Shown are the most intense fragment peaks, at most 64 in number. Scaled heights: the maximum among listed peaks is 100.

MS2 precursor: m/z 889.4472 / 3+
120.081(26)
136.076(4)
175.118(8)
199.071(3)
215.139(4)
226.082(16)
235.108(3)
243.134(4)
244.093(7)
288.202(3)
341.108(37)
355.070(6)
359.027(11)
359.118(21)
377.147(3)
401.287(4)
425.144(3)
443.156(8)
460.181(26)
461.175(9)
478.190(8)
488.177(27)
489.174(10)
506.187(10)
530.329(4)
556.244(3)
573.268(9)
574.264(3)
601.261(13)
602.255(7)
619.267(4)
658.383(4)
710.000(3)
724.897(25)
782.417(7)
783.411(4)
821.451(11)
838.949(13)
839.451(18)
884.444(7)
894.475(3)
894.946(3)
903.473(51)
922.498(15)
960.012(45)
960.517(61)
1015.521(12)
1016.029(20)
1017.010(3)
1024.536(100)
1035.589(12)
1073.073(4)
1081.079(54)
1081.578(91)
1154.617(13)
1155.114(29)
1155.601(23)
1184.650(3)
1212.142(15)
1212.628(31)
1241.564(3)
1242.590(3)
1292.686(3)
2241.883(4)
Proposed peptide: ENDFIEIELDRQELTYQELLR
Probability correct: 99%
Mods: none | Calculated monoisotopic mass: 2665.3235 Da | Error: -1.4 ppm | Taxon: Homo sapiens | Observed mass: 2665.320 Da
Labelled peaks:
1024.536,y16 2+
1081.578,y17 2+ iso1
960.517,y15 2+ iso1
1081.079,y17 2+
903.473,y14 2+
960.012,y15 2+
341.108,b3-H2O
1155.114,y18 2+ iso1
488.177,b4-H2O
120.081,Imm-F
724.897,y11 2+
359.118,b3
1016.029,y16-NH3 2+
839.451,y13 2+ iso1
226.082,b2-H2O
922.498,y7
601.261,b5-H2O
838.949,y13 2+
1154.617,y18 2+
1035.589,y8
1015.521,y16-H2O 2+
821.451,y6
506.187,b4
175.118,y1
478.190,a4
244.093,b2
782.417,y12 2+
243.134,internal IE
401.287,y3
530.329,y4
658.383,y5
215.139,internal LT
619.267,b5
136.076,Imm-Y
377.147,internal NDF
894.475,y14-H2O 2+
288.202,y2
1292.686,y10

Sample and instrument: Source organism: Homo sapiens. Enzyme used for proteolysis: trypsin. Fragmentation by HCD.